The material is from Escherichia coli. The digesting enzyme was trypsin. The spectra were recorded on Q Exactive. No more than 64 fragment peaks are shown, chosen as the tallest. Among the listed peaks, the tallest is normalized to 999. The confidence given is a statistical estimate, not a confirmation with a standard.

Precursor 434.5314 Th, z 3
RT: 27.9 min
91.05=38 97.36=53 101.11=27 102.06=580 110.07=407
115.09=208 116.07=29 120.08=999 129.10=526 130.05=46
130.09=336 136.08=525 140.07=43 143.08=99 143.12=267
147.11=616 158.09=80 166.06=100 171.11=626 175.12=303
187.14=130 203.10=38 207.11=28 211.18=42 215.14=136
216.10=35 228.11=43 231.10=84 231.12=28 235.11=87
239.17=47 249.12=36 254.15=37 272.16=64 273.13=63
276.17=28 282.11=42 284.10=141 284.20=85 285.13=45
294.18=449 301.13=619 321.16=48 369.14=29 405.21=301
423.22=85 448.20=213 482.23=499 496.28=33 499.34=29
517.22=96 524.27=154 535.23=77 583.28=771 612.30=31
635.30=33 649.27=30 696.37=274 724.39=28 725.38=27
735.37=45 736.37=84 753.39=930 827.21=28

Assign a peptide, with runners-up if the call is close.
YHFSNETEFK (99%)

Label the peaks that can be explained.
120.08: imm(F)
301.13: b2
147.11: y1
102.06: imm(E)
129.10: y1-H2O
136.08: imm(Y)
294.18: y2
110.07: imm(H)
130.09: y1-NH3
405.21: y3-H2O
448.20: b3
524.27: y4
517.22: b4-H2O
235.11: FS internal
423.22: y3
231.10: ET internal
535.23: b4
273.13: a2
285.13: HF internal
203.10: ET-CO internal
635.30: y5-H2O
649.27: b5
276.17: y2-H2O
207.11: FS-CO internal
101.11: imm(K)

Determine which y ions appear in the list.
y1, y2, y3 and y4.

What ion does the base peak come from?
The ion observed at m/z 120.08 is imm(F). It represents the immonium ion of phenylalanine.